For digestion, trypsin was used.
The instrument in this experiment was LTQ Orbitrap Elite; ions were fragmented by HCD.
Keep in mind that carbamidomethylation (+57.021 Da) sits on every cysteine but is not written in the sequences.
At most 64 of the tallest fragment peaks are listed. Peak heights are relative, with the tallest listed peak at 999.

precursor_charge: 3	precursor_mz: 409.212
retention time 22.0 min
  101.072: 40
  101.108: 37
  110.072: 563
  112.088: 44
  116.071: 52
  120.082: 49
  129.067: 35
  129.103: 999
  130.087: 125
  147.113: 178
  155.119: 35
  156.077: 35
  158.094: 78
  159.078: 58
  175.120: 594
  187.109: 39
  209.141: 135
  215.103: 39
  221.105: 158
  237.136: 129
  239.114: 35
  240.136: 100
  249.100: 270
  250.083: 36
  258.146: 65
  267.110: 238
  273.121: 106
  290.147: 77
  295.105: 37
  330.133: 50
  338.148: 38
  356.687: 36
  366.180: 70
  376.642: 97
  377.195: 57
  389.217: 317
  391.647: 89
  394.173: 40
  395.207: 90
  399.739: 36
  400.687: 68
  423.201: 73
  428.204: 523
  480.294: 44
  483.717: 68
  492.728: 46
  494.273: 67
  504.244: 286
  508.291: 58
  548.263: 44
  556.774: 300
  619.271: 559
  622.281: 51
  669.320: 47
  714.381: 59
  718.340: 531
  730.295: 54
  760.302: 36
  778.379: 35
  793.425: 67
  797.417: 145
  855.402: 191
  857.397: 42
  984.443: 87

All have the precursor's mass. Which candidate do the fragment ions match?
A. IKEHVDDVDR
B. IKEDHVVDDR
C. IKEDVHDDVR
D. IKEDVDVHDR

A, that is, IKEHVDDVDR.

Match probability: 99%
Peak assignments:
- 101.108: imm. K
- 110.072: imm. H
- 112.088: imm. R-17
- 158.094: y_1-17
- 175.120: y_1
- 187.109: int VD-28
- 209.141: int HV-28
- 215.103: int VD
- 237.136: int HV
- 239.114: int EH-28
- 240.136: int KE-18
- 249.100: int EH-18
- 258.146: int KE
- 267.110: int EH
- 273.121: y_2-17
- 290.147: y_2
- 330.133: int VDD
- 366.180: int EHV
- 377.195: int KEH-18
- 389.217: y_3
- 395.207: int KEH
- 428.204: y_7(2+)
- 480.294: a_4
- 483.717: y_8-18(2+)
- 492.728: y_8(2+)
- 494.273: int KEHV
- 504.244: y_4
- 508.291: b_4
- 548.263: y_9-17(2+)
- 556.774: y_9(2+)
- 619.271: y_5
- 718.340: y_6
- 855.402: y_7
- 984.443: y_8